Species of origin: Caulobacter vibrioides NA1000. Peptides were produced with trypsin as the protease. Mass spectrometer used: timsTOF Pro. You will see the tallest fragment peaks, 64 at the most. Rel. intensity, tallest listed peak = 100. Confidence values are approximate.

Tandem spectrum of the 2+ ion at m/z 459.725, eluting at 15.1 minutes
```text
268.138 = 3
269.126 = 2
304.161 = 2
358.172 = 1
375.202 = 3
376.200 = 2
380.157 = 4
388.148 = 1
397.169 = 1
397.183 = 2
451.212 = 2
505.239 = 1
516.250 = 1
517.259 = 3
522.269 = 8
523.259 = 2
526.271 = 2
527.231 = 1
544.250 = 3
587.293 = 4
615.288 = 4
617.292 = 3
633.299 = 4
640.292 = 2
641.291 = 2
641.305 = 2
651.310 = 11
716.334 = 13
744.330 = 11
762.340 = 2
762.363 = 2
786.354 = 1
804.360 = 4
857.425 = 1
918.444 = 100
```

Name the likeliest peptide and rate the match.
- [-17.0265]-QREFAER 99%

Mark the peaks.
268.138 -> b2, 304.161 -> y2, 358.172 -> y3-NH3, 375.202 -> y3, 380.157 -> b3-NH3, 397.183 -> b3, 451.212 -> p-NH3^2+, 505.239 -> y4-NH3, 522.269 -> y4, 527.231 -> b4-NH3, 544.250 -> b4, 587.293 -> a5, 615.288 -> b5, 633.299 -> y5-H2O, 651.310 -> y5, 716.334 -> a6, 744.330 -> b6, 918.444 -> p